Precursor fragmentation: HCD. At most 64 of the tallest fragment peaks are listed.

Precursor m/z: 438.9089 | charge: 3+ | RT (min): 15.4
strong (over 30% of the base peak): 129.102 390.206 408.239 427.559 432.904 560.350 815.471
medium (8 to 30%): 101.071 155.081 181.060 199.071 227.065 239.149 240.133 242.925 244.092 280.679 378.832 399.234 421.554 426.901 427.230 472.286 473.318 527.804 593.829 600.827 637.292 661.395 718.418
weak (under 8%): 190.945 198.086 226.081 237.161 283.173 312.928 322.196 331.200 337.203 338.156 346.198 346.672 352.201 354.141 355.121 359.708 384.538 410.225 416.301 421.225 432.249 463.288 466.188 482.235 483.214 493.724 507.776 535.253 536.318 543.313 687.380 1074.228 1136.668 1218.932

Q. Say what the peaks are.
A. y3+ (416.301), y4+ (473.318), y4++ (237.161), y5+ (560.350), y5++ (280.679), y6+ (661.395), y6++ (331.200), y7+ (718.418), y8+ (815.471), y8++ (408.239), y9++ (472.286), y10++ (536.318), y11++ (593.829), b2+ (244.092), y1-H2O+ (129.102), y6-H2O++ (322.196), y8-H2O++ (399.234), y10-NH3++ (527.804), b2-H2O+ (226.081), b2-NH3+ (227.065), b3-H2O+ (354.141), b3-NH3+ (355.121), b4-H2O+ (482.235), b4-NH3+ (483.214), b6-NH3+ (637.292), a1+ (101.071), prec-H2O+++ (432.904), PG internal (155.081), KPG internal (283.173)

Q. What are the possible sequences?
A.
1. QDQKPGTSGLRK - 99%

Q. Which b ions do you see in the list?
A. b2.

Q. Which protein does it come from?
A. Phosphoglucomutase-1 (PGM1, P36871), residues 13 to 24.